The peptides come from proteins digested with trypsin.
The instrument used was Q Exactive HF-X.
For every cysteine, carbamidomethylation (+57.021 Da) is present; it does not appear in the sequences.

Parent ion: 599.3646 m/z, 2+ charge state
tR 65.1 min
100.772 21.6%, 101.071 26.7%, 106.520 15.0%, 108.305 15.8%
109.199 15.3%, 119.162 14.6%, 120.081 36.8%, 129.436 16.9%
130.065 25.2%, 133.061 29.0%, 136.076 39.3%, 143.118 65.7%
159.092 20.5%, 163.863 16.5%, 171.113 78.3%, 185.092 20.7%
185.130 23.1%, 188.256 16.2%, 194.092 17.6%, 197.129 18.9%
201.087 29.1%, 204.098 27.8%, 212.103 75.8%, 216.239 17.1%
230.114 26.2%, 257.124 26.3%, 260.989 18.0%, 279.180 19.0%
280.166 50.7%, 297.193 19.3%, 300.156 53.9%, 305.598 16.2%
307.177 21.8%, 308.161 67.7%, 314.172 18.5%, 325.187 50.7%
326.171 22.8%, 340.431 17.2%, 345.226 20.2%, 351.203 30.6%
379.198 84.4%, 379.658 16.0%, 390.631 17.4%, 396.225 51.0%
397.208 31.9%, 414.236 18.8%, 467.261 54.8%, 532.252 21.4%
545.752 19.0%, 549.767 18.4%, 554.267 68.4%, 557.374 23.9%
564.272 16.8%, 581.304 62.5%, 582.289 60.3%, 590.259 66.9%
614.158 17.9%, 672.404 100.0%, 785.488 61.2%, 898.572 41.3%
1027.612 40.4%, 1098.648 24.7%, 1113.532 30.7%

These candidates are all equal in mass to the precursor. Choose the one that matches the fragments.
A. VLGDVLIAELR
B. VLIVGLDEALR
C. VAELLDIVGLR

Option C.

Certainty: 99%
What each peak is: y_3 (345.226), y_5 (557.374), y_6 (672.404), y_7 (785.488), y_8 (898.572), y_9 (1027.612), y_10 (1098.648), b_2 (171.113), b_3 (300.156), a_2 (143.118), internal AEL (314.172)